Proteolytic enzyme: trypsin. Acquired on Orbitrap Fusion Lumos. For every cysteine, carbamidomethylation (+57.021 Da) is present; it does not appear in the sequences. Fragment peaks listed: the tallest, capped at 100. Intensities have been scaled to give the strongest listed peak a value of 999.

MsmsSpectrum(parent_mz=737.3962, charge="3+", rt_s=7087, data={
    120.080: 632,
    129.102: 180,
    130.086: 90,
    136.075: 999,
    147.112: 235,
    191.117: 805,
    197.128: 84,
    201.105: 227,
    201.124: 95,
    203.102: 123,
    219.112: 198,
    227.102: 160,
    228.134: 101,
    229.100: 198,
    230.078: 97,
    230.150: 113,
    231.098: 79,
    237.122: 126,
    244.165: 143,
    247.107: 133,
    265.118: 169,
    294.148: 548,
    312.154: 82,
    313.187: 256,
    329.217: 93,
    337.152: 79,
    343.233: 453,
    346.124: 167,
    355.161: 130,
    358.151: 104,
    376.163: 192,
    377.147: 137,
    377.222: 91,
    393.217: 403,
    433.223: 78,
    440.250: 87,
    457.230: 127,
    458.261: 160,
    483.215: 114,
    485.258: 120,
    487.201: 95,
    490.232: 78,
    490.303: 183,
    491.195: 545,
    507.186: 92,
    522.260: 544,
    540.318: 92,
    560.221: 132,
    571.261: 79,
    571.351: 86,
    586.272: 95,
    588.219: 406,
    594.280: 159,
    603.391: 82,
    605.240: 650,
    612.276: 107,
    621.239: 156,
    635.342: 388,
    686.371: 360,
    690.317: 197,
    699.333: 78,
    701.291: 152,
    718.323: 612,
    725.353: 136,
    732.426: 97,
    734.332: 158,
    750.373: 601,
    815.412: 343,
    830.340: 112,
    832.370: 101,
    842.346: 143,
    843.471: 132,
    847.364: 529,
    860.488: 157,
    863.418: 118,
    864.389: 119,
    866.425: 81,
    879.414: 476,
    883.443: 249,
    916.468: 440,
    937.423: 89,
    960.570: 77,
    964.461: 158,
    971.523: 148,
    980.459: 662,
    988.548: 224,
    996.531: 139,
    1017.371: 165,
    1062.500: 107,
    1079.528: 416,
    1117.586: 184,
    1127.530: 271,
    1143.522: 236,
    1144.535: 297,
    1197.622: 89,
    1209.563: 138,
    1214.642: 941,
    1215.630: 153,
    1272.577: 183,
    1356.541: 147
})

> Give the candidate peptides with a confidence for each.
LAQINLDDLPEQQELFPVK
ID confidence: 99%
Other candidates: none

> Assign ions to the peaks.
1214.642 → y10
120.080 → imm. F
343.233 → y3
313.187 → b3
883.443 → b8
147.112 → y1
988.548 → y8
1117.586 → y9
490.303 → y4
129.102 → y1-H2O
860.488 → y7
971.523 → y8-NH3
996.531 → b9
843.471 → y7-NH3
732.426 → y6
540.318 → b5
130.086 → y1-NH3
1197.622 → y10-NH3
603.391 → y5
866.425 → b8-NH3

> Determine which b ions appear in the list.
b3, b5, b8 and b9.

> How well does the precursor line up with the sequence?
Computed m/z 737.3950, giving +1.7 ppm error.

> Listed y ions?
y1, y3, y4, y5, y6, y7, y8, y9 and y10.

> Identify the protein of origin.
DUF1963 domain-containing protein (G0X96_13460, A0A6G4J4W2), residues 77 to 95; it is shared, with other genes numbering 2.